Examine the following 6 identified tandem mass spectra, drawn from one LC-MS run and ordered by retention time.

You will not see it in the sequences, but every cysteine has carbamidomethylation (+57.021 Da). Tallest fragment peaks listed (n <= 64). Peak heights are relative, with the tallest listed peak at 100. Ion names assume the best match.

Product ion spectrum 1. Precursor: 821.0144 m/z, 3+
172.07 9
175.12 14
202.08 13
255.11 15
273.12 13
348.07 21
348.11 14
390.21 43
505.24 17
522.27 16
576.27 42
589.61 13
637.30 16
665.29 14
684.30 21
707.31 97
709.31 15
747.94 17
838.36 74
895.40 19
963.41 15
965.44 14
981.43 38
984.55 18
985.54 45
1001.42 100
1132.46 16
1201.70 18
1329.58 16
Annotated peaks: y1 +R at 175.12, y4 +SGA at 390.21, y5 +D at 505.24, y6 +A at 576.27, y7 +M at 707.31, y8 +M at 838.36, y9 +Y at 1001.42, y10 +M at 1132.46, b5 at 522.27, b6 +D at 637.30, b9 +QES at 981.43, b12 +FNS at 1329.58, b12^2+ at 665.29, b9-H2O at 963.41, int(NS) at 202.08
Best candidate: HGVEVDQESFNSMYMMADSGAR
Assignment confidence: near certain, 99%
Mods: none
Chemical formula: C101H153N29O37S3
Error: +2.8 ppm
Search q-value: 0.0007
Neutral mass: 2460.021 Da

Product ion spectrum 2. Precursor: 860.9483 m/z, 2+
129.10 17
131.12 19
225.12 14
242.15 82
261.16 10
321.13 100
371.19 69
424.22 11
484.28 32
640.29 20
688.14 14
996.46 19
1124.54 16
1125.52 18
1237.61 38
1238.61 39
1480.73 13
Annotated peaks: y2 +NK at 261.16, y3 +Y at 424.22, y5 +SE at 640.29, y8 +DLQ at 996.46, y10 +IQ at 1237.61, b2 +LQ at 242.15, b3 +E at 371.19, b4 +L at 484.28, y1-H2O at 129.10, b2-NH3 at 225.12, y10 13C at 1238.61
Best candidate: LQELIQDLQSEYNK
Assignment confidence: near certain, 99%
Mods: none
Chemical formula: C75H121N19O27
Error: +8.2 ppm
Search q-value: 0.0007
Neutral mass: 1719.882 Da

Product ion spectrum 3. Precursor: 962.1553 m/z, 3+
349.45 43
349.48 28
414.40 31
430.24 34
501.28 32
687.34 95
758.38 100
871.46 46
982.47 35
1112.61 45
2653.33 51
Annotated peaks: y4 at 430.24, y5 +A at 501.28, y7 +GE at 687.34, y8 +A at 758.38, y9 +L at 871.46, y11 +LQ at 1112.61, b24 at 2653.33
Best candidate: KFVWDADASGLYQYQLQLAGEAPTGR
Assignment confidence: very likely, 90%
Mods: none
Chemical formula: C131H194N34O40
Error: +8.6 ppm
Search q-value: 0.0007
Neutral mass: 2883.444 Da

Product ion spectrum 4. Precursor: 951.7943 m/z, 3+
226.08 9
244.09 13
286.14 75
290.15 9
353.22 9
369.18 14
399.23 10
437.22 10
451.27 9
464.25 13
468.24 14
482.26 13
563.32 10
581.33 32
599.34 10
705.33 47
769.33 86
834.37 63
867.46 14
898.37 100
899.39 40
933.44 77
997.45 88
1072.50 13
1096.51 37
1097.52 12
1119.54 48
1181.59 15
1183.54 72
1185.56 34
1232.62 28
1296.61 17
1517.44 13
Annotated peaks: y2 +DR at 290.15, y3 +F at 437.22, y6 +GM[Oxidation]Q at 769.33, y7 +E at 898.37, y8 +V at 997.45, y9 +V at 1096.51, y10 +S at 1183.54, y11 +L at 1296.61, b3 +EGV at 286.14, b4 +I at 399.23, b6 +TV at 599.34, b11 at 1072.50, y6-CH4SO at 705.33, y8-CH4SO at 933.44, y10-CH4SO at 1119.54, y11-CH4SO at 1232.62, b5-H2O at 482.26, b6-H2O at 581.33, int(EN-H2O) at 226.08, int(EN) at 244.09
Best candidate: EGVITVEEGTGLENELSVVEGM[Oxidation]QFDR
Assignment confidence: very likely, 90%
Mods: oxidation on M22
Chemical formula: C120H193N31O47S
Error: +7.9 ppm
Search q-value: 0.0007
Neutral mass: 2852.361 Da

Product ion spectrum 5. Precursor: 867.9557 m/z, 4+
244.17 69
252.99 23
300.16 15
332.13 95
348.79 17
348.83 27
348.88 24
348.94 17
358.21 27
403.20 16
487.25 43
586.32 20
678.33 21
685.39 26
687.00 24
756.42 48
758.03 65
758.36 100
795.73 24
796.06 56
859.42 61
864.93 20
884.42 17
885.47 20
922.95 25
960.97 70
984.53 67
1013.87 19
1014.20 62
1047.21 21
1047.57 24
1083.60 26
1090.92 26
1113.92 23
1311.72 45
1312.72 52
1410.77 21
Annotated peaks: y2 +PK at 244.17, y3 +N at 358.21, y4 +E at 487.25, y5 +V at 586.32, y6 +V at 685.39, y7 +A at 756.42, y8 +E at 885.47, y10 +VV at 1083.60, y12 +DL at 1311.72, y13 +V at 1410.77, b3 +MAE at 332.13, b9 at 984.53, b16^2+ at 859.42, b19^3+ +FGH at 687.00, b21^3+ +VD at 758.36, b22^3+ +L at 796.06, int(AEV) at 300.16, y12 13C at 1312.72
Best candidate: MAEVLNGIRPTLSYGDFGHVDLVVEAVVENPK
Assignment confidence: very likely, 90%
Mods: none
Chemical formula: C155H246N40O48S
Error: +5.1 ppm
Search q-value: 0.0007
Neutral mass: 3467.794 Da

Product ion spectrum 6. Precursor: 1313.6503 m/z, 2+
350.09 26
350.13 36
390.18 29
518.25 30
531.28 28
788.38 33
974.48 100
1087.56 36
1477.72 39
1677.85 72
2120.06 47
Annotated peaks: y5 at 531.28, y7 +QE at 788.38, y9 +SV at 974.48, y10 +I at 1087.56, y13 +ENF at 1477.72, y15 +SI at 1677.85, b4 at 390.18
Best candidate: FGGQVLDTMSIENFISVQETEGPK
Assignment confidence: very likely, 90%
Mods: none
Chemical formula: C115H180N28O40S
Error: +8.7 ppm
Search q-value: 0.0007
Neutral mass: 2625.286 Da

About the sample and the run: Digest: trypsin. Spectra from Q Exactive.